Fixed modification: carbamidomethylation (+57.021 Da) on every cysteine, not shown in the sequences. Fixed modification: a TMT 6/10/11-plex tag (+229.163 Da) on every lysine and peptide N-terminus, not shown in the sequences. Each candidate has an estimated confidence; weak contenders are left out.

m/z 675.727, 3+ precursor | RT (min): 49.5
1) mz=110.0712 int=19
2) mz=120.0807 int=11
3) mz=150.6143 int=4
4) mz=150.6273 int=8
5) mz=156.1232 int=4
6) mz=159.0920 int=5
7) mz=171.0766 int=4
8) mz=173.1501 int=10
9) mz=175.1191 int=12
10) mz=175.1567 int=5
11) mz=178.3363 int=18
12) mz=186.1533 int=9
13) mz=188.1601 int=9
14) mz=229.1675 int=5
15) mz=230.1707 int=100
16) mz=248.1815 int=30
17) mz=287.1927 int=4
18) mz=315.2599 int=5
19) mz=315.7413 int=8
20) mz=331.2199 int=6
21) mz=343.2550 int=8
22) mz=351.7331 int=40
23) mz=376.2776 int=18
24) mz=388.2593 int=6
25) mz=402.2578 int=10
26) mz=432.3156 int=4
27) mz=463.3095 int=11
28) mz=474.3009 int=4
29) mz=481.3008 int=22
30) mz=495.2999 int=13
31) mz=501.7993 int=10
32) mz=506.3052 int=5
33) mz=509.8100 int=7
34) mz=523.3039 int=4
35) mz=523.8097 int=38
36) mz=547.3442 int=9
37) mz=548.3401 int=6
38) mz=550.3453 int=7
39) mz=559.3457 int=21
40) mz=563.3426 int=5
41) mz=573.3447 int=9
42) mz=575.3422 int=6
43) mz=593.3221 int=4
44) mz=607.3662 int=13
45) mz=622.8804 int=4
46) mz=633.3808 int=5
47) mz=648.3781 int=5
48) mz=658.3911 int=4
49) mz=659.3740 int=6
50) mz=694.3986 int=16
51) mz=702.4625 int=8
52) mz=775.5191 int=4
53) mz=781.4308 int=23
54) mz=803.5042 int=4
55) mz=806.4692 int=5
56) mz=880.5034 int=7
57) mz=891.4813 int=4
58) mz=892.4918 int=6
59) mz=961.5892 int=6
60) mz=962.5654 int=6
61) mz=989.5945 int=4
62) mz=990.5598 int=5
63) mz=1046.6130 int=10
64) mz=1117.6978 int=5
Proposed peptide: KDTWGVVSSGSSK [0.99]
Mods: only the fixed ones | Explained intensity: 50% | Backbone bonds with an ion: 11 of 12 | Protein match: Titin (TTN, Q8WZ42) | Neutral mass: 2024.159 Da
Ion assignments:
immonium W	159.09
whole tag	230.17
b2(2+)	351.73
y1	376.28
b3(2+)	402.26
y2	463.31
b4(2+)	495.30
b5(2+)	523.81
y3	550.35
b6(2+)	573.34
y4	607.37
b7(2+)	622.88
y5	694.40
b2	702.46
a3	775.52
y6	781.43
b3	803.50
y7	880.50
a4	961.59
b4	989.59
b5	1046.61

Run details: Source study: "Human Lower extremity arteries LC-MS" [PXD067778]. The analysed material came from Homo sapiens. Experimental condition: material: lower extremity artery. Protease: trypsin. The instrument in this experiment was TripleTOF 5600; ions were fragmented by HCD.